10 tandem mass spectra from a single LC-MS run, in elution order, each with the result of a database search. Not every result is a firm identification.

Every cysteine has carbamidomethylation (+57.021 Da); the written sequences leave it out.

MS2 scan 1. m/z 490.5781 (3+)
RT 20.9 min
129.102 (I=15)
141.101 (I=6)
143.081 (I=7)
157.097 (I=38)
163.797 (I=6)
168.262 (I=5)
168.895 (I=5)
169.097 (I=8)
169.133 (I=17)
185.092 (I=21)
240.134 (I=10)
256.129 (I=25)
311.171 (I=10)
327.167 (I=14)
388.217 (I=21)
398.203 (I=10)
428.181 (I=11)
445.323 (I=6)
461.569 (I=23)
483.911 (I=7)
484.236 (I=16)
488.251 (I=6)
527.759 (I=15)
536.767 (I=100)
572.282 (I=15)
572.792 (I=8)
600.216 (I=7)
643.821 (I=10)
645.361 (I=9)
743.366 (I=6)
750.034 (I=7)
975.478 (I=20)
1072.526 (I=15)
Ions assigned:
| m/z | ion |
|---|---|
| 388.217 | y4 |
| 645.361 | y6 |
| 975.478 | y10 |
| 1072.526 | y11 |
| 536.767 | y11(2+) |
| 572.282 | y12(2+) |
| 461.569 | y15(3+) |
| 185.092 | b2 |
| 256.129 | b3 |
| 327.167 | b4 |
| 398.203 | b5 |
| 129.102 | y1-18 |
| 743.366 | y7-17 |
| 527.759 | y11-18(2+) |
| 157.097 | a2 |
| 141.101 | PA-28 internal |
| 143.081 | AA internal |
| 169.097 | PA internal |
| 240.134 | PAA internal |
| 311.171 | PAAA internal |
Likeliest peptide: SPAAAPGGTDEKPSGK (90%)

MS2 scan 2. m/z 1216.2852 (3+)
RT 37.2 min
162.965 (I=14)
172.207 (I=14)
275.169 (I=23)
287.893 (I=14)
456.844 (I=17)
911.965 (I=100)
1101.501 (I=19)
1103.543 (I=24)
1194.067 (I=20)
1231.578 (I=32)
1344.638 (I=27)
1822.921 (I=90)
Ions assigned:
| m/z | ion |
|---|---|
| 911.965 | y16(2+) |
| 1822.921 | b16 |
Likeliest peptide: VSYALLFGDYLPQNIQAAREMFEKLTEEGSPK with an M+2 precursor (55%)

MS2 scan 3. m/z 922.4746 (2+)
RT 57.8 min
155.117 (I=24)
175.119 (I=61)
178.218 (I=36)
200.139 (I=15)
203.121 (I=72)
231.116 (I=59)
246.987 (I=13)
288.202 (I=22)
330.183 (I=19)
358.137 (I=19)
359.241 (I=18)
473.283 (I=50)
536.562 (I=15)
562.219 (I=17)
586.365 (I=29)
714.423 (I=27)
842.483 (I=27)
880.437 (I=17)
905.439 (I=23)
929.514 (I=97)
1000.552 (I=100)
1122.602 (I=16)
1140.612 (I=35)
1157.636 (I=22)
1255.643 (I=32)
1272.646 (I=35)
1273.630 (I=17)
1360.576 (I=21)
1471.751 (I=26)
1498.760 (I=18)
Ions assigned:
| m/z | ion |
|---|---|
| 175.119 | y1 |
| 288.202 | y2 |
| 359.241 | y3 |
| 473.283 | y4 |
| 586.365 | y5 |
| 714.423 | y6 |
| 1157.636 | y10 |
| 231.116 | b2 |
| 330.183 | b3 |
| 1140.612 | y10-17 |
| 1255.643 | y11-17 |
| 203.121 | a2 |
| 358.137 | NQD internal |
Likeliest peptide: VMVNQDRASQ(deam)QINALR (55%); or VMVNQ(deam)DRASQQINALR (15%); or VMVNQDRASQQ(deam)INALR (10%); or VMVN(deam)QDRASQQINALR (10%)

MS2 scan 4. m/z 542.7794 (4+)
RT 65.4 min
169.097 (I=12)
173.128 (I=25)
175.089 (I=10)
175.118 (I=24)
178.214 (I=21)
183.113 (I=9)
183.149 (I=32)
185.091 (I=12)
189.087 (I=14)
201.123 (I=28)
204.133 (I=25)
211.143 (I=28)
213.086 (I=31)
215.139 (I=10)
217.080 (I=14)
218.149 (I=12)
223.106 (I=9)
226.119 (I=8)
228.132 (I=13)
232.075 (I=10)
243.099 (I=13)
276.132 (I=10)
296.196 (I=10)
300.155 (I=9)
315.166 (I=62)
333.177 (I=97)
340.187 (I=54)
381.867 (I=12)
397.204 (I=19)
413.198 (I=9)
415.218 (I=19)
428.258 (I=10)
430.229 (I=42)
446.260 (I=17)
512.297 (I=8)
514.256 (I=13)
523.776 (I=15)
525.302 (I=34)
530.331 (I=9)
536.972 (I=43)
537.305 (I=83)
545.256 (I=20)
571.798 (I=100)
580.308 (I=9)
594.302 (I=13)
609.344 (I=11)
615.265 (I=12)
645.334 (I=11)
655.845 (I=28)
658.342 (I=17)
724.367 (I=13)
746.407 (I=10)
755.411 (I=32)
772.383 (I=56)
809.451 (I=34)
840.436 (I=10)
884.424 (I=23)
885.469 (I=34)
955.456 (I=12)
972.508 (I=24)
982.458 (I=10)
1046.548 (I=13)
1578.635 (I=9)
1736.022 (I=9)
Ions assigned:
| m/z | ion |
|---|---|
| 175.118 | y1 |
| 609.344 | y5 |
| 746.407 | y6 |
| 571.798 | y10(2+) |
| 655.845 | y12(2+) |
| 217.080 | b2 |
| 645.334 | b6 |
| 514.256 | y9-18(2+) |
| 413.198 | b4-18 |
| 189.087 | a2 |
Likeliest peptide: SELTLTPDPAPPMAHSPLHR with an M+1 precursor (90%)

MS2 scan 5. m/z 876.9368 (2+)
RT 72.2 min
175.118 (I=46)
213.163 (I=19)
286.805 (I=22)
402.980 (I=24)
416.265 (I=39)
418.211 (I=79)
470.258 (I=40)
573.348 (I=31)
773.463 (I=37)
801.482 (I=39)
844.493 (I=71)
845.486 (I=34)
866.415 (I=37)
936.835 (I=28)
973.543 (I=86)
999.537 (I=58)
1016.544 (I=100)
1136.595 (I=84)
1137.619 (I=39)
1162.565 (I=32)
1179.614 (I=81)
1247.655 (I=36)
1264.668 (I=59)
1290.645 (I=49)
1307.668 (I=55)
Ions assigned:
| m/z | ion |
|---|---|
| 175.118 | y1 |
| 416.265 | y3 |
| 573.348 | y4 |
| 773.463 | y6 |
| 844.493 | y7 |
| 1016.544 | y9 |
| 1179.614 | y10 |
| 1307.668 | y11 |
| 999.537 | y9-17 |
| 1162.565 | y10-17 |
| 1290.645 | y11-17 |
Likeliest peptide: MGSGIQYGDASLR(cit)QLR (90%)

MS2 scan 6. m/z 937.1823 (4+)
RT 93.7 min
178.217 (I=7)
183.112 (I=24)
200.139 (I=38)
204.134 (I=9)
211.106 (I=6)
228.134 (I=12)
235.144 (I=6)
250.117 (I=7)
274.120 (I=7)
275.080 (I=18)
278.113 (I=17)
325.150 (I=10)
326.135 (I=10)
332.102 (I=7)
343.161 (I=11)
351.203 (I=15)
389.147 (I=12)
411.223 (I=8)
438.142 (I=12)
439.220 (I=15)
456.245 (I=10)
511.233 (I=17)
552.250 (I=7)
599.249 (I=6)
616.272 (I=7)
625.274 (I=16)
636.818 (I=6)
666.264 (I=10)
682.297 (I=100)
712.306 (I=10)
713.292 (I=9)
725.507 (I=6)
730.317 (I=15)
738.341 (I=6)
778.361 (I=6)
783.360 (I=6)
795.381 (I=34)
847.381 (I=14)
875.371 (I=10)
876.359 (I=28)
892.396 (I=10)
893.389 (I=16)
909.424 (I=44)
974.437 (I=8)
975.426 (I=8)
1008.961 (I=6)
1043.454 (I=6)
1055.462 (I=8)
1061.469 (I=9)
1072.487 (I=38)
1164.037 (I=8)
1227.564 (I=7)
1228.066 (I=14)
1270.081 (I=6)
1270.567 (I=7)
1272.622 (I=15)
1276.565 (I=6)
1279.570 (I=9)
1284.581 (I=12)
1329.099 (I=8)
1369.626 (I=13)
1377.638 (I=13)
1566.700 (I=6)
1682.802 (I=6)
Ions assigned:
| m/z | ion |
|---|---|
| 204.134 | y2 |
| 351.203 | y3 |
| 511.233 | y4 |
| 625.274 | y5 |
| 682.297 | y6 |
| 795.381 | y7 |
| 909.424 | y8 |
| 1072.487 | y9 |
| 1008.961 | y18(2+) |
| 1227.564 | y23(2+) |
| 1284.581 | y24(2+) |
| 1377.638 | y26(2+) |
| 228.134 | b2 |
| 343.161 | b3 |
| 456.245 | b4 |
| 616.272 | b5 |
| 730.317 | b6 |
| 893.389 | b7 |
| 778.361 | y7-17 |
| 892.396 | y8-17 |
| 1055.462 | y9-17 |
| 211.106 | b2-17 |
| 325.150 | b3-18 |
| 326.135 | b3-17 |
| 439.220 | b4-17 |
| 599.249 | b5-17 |
| 712.306 | b6-18 |
| 713.292 | b6-17 |
| 875.371 | b7-18 |
| 876.359 | b7-17 |
| 974.437 | b8-18 |
| 975.426 | b8-17 |
| 1061.469 | b9-18 |
| 1279.570 | b24-17(2+) |
| 1329.099 | b25-17(2+) |
| 200.139 | a2 |
| 250.117 | NY-28 internal |
| 274.120 | LC internal |
| 275.080 | CN internal |
| 278.113 | NY internal |
| 332.102 | GNC internal |
| 389.147 | DLC internal |
| 438.142 | CNY internal |
| 1228.066 | y23(2+) isotope |
Likeliest peptide: QVDLCNYVSVNGATAHPHIEND(-h2o)GTVYNIGNCFGK (45%); or QVDLCNYVSVNGATAHPHIENDGT(-h2o)VYNIGNCFGK (25%); or QVDLCNYVSVNGATAHPHIE(-h2o)NDGTVYNIGNCFGK (10%)

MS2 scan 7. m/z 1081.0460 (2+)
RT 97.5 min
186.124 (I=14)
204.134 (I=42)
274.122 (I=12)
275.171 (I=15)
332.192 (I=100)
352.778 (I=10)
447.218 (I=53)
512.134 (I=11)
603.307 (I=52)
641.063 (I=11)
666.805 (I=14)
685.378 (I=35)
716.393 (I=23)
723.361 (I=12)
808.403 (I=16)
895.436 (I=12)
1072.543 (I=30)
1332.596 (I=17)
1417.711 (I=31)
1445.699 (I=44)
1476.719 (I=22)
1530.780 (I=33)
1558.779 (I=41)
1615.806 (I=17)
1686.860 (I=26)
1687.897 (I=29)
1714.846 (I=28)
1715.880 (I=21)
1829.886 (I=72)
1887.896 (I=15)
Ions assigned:
| m/z | ion |
|---|---|
| 204.134 | y2 |
| 275.171 | y3 |
| 332.192 | y4 |
| 447.218 | y5 |
| 603.307 | y7 |
| 716.393 | y8 |
| 1476.719 | y15 |
| 274.122 | b2 |
| 685.378 | b6 |
| 1332.596 | b12 |
| 666.805 | b12(2+) |
| 1445.699 | b13 |
| 723.361 | b13(2+) |
| 1558.779 | b14 |
| 1615.806 | b15 |
| 808.403 | b15(2+) |
| 1829.886 | b17 |
| 186.124 | y2-18 |
| 1417.711 | a13 |
| 1530.780 | a14 |
| 1072.543 | precursor-17(2+) |
Likeliest peptide: LCVGVRPGECFGLLGVN(deam)GAGK (99%)

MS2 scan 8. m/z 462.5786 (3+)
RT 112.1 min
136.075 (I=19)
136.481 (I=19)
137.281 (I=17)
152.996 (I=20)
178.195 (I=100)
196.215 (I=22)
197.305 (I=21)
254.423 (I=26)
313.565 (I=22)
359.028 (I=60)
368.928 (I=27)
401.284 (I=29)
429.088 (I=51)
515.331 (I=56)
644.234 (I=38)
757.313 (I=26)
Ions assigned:
| m/z | ion |
|---|---|
| 401.284 | y3 |
| 515.331 | y4 |
| 644.234 | b5 |
| 757.313 | b6 |
Likeliest peptide: DHDEFIINLIR with an M+1 precursor (90%)

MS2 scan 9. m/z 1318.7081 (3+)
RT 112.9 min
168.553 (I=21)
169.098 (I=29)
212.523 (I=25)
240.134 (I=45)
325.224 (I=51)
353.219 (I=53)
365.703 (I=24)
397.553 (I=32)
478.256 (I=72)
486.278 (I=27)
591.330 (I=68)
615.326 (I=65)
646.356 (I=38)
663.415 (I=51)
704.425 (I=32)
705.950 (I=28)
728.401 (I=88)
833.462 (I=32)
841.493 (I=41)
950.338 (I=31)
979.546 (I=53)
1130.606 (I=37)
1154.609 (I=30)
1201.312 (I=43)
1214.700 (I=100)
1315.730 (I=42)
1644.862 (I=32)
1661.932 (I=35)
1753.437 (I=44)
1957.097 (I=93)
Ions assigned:
| m/z | ion |
|---|---|
| 663.415 | y6 |
| 1214.700 | y11 |
| 1315.730 | y12 |
| 1957.097 | y19 |
| 169.098 | b2 |
| 240.134 | b3 |
| 353.219 | b4 |
| 486.278 | y9-18(2+) |
| 325.224 | a4 |
Likeliest peptide: APALPPPPSVAPSTGAAQWTVPTVSGSLTPQPTQPPPKPK with an M+1 precursor (60%)

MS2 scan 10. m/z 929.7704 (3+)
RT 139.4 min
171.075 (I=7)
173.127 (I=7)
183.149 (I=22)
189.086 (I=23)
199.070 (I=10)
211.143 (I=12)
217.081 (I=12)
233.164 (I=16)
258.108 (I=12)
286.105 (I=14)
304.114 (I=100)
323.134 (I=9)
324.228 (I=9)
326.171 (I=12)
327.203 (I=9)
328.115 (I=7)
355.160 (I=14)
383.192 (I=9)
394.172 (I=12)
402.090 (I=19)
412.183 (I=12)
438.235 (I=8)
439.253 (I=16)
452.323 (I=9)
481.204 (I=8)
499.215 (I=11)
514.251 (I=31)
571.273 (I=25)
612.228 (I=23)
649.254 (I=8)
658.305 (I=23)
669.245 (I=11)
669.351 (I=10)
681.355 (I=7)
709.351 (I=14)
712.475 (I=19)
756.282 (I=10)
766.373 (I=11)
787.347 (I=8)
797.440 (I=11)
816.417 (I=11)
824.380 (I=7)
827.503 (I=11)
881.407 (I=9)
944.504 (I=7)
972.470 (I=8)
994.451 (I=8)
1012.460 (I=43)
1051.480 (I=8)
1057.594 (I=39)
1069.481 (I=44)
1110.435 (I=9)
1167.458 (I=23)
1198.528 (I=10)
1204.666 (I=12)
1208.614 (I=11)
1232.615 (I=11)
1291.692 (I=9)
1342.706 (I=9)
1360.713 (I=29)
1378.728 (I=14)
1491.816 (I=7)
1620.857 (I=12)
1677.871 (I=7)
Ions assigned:
| m/z | ion |
|---|---|
| 402.090 | y3 |
| 612.228 | y5 |
| 669.245 | y6 |
| 756.282 | y7 |
| 1110.435 | y11 |
| 1167.458 | y12 |
| 712.475 | b6 |
| 827.503 | b7 |
| 1057.594 | b9 |
| 1204.666 | b10 |
| 1291.692 | b11 |
| 1378.728 | b12 |
| 1491.816 | b13 |
| 1620.857 | b14 |
| 1677.871 | b15 |
| 189.086 | y2-98 |
| 304.114 | y3-98 |
| 514.251 | y5-98 |
| 571.273 | y6-98 |
| 658.305 | y7-98 |
| 787.347 | y8-98 |
| 1012.460 | y11-98 |
| 1069.481 | y12-98 |
| 1198.528 | y13-98 |
| 1360.713 | b12-18 |
| 681.355 | b12-17(2+) |
| 233.164 | a2 |
| 183.149 | PL-28 internal |
| 199.070 | DT-18 internal |
| 211.143 | PL internal |
| 217.081 | DT internal |
| 258.108 | GAE internal |
| 324.228 | PLI internal |
| 326.171 | PID internal |
| 355.160 | PGAE internal |
| 383.192 | GPID internal |
| 439.253 | PLID internal |
| 452.323 | LKPL internal |
| 499.215 | PGAESG internal |
| 669.351 | PLIDTE internal |
Likeliest peptide: FLKPLIDTEFSSIEGPGAESGPIDS(ph)T (80%); or FLKPLIDTEFSSIEGPGAESGPIDST(ph) (20%)

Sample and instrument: Sampled organism(s): Homo sapiens. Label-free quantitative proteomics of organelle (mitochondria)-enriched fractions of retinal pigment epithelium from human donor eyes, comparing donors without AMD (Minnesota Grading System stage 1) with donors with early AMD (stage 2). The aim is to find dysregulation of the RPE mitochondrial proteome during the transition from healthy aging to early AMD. Sample conditions: material: retinal pigment epithelium, organelle-enriched fraction; clinical group: early AMD (Minnesota Grading System stage 2). The sample was digested using trypsin. Spectrometer: Orbitrap Fusion Lumos.